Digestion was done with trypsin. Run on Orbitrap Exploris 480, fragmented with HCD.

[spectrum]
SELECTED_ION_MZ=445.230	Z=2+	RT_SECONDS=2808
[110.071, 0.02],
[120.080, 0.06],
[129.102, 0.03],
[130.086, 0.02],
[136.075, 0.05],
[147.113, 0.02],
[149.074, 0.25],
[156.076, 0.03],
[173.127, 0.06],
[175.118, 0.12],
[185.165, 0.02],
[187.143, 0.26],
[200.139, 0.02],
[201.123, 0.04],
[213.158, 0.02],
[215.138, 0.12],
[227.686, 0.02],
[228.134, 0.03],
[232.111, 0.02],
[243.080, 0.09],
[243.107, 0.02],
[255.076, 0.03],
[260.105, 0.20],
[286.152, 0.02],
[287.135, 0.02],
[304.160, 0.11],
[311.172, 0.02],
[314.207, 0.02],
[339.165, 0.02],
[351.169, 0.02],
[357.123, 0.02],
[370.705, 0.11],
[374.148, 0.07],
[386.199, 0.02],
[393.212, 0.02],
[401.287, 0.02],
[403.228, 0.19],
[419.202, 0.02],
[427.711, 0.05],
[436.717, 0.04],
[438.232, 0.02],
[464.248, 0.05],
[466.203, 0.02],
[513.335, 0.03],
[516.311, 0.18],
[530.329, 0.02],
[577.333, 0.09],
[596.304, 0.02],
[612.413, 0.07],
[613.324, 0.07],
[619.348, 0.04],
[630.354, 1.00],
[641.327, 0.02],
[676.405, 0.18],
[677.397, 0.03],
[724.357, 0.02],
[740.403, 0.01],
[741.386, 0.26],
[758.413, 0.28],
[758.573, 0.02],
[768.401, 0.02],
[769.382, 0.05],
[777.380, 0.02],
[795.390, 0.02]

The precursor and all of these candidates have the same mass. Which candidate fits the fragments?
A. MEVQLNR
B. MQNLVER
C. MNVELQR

Option B.

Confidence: secure, 99%
Peak assignments: 175.118 y1; 185.165 int. LV-CO; 200.139 int. NL-CO; 213.158 int. LV; 228.134 int. NL; 232.111 a2; 243.080 b2-NH3; 243.107 int. QN; 260.105 b2; 286.152 y2-H2O; 287.135 y2-NH3; 304.160 y2; 357.123 b3-NH3; 370.705 y6-H2O^2; 374.148 b3; 386.199 y3-NH3; 403.228 y3; 436.717 parent-NH3^2; 516.311 y4; 613.324 y5-NH3; 630.354 y5; 740.403 y6-H2O; 741.386 y6-NH3; 758.413 y6